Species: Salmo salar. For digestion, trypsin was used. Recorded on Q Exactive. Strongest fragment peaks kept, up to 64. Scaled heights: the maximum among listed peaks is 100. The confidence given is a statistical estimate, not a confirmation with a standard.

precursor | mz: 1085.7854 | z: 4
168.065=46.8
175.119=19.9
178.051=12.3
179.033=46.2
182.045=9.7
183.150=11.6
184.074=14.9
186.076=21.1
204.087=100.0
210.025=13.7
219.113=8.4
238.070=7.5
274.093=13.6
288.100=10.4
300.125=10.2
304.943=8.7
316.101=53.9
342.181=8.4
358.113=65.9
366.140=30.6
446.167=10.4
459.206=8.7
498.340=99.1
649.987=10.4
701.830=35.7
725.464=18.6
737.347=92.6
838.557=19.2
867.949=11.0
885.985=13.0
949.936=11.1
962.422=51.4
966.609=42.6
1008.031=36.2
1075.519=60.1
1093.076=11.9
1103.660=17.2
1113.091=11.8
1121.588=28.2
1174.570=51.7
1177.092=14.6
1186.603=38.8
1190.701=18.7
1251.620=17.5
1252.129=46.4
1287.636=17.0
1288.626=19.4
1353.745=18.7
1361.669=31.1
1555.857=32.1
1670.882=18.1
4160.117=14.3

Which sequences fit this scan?
ATTAHYTTDIVNNAFFAMEGGISASVDTTYSHQINIPILR 0.99

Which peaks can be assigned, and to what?
y1 = 175.119 | y4 = 498.340 | y6 = 725.464 | y7 = 838.557 | y8 = 966.609 | y9 = 1103.660 | y10 = 1190.701 | y11 = 1353.745 | y13 = 1555.857 | y14 = 1670.882 | y18 2+ = 1008.031 | y20 2+ = 1093.076 | y21 2+ = 1121.588 | y23 2+ = 1251.620 | b9 = 962.422 | b10 = 1075.519 | b11 = 1174.570 | b12 = 1288.626 | b13 2+ = 701.830 | b14 2+ = 737.347 | y21-NH3 2+ = 1113.091 | y22-H2O 2+ = 1177.092 | int(AF) = 219.113 | y23 2+ isotope = 1252.129

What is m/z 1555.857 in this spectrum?
m/z 1555.857: y13, the last 13 residues (TTYSHQINIPILR), charge 1+.